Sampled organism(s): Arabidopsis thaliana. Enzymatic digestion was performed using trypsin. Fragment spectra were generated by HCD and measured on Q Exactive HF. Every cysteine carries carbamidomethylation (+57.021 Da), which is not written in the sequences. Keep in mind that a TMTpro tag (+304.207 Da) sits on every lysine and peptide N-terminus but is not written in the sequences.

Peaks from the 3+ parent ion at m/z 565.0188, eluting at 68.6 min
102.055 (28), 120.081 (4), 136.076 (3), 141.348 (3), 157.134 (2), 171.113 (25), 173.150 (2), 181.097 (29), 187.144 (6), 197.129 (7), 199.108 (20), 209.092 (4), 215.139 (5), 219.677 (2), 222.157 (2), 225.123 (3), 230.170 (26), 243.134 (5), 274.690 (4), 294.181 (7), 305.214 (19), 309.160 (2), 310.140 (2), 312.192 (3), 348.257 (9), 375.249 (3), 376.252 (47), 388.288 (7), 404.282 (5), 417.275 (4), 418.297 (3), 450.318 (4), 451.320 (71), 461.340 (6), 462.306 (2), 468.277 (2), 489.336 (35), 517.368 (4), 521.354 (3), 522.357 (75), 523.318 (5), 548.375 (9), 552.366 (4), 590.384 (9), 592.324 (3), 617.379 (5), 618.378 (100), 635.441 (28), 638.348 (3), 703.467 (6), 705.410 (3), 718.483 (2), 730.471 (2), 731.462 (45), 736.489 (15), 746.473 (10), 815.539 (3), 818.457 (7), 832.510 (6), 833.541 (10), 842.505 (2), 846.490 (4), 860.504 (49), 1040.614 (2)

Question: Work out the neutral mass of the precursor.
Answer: Neutral mass = 3 × (m/z − 1.00728) = 1692.035 Da.

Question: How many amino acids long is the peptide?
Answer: 10 residues long.

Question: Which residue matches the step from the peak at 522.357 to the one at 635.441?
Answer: Here the gap is 113.084, a match for leucine or isoleucine (L/I) with its residue mass of 113.084.

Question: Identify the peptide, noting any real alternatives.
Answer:
* AIELEPTLAK, secure, 99%

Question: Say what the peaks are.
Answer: 451.320: y(1); 522.357: y(2); 635.441: y(3); 736.489: y(4); 833.541: y(5); 417.275: y(5)(2+); 376.252: b(1); 489.336: b(2); 618.378: b(3); 731.462: b(4); 860.504: b(5); 718.483: y(4)-H2O; 815.539: y(5)-H2O; 348.257: a(1); 461.340: a(2); 590.384: a(3); 703.467: a(4); 832.510: a(5); 171.113: int. PT-CO; 181.097: int. PT-H2O; 187.144: int. TL-CO; 197.129: int. TL-H2O; 199.108: int. PT; 215.139: int. TL; 225.123: int. IE-H2O; 243.134: int. IE; 294.181: int. PTL-H2O; 312.192: int. PTL; 102.055: immonium E; 305.214: intact tag

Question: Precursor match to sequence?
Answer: m/z calculated: 565.0179. Resulting error: +1.6 ppm.

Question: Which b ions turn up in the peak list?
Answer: b1, b2, b3, b4 and b5.

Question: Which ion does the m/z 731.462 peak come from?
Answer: m/z 731.462 is identified as b(4), representing the first 4 residues (AIEL), charge 1+.